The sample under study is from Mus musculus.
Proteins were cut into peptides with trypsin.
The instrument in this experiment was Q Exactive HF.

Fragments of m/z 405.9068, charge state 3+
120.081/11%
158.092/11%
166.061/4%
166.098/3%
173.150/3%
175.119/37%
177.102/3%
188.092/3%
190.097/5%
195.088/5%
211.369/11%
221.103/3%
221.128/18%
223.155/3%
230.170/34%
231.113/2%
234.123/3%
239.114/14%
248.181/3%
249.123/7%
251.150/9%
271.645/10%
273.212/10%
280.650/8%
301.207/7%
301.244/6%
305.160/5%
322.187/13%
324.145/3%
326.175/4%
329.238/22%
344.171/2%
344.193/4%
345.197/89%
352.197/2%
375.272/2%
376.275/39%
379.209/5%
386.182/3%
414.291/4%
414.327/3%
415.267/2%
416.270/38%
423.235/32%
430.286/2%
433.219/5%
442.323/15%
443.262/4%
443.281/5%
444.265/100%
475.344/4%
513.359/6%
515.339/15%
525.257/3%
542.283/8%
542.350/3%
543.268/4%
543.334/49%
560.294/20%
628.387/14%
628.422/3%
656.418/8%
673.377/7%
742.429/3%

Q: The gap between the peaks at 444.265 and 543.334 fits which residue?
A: The interval measures 99.069 and matches valine (V), residue mass 99.068.

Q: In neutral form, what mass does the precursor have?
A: 1214.699 Da, calculated as (m/z − 1.00728) × 3.

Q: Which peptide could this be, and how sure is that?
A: [+229.1629]-DVVLHTFR, probability 99%

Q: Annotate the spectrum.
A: 120.081 = imm(F), 158.092 = y1-NH3, 175.119 = y1, 221.103 = internal HT-H2O, 221.128 = internal TF-CO, 223.155 = internal LH-CO, 230.170 = whole tag, 231.113 = internal TF-H2O, 239.114 = internal HT, 249.123 = internal TF, 251.150 = internal LH, 271.645 = y4-H2O++, 280.650 = y4++, 305.160 = y2-NH3, 322.187 = y2, 345.197 = b1, 352.197 = internal LHT, 386.182 = internal HTF, 416.270 = a2, 423.235 = y3, 444.265 = b2, 515.339 = a3, 542.283 = y4-H2O, 543.268 = y4-NH3, 543.334 = b3, 560.294 = y4, 628.422 = a4, 656.418 = b4, 673.377 = y5

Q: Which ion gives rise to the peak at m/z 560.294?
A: That peak, m/z 560.294, is y4: the last 4 residues (HTFR), charge 1+.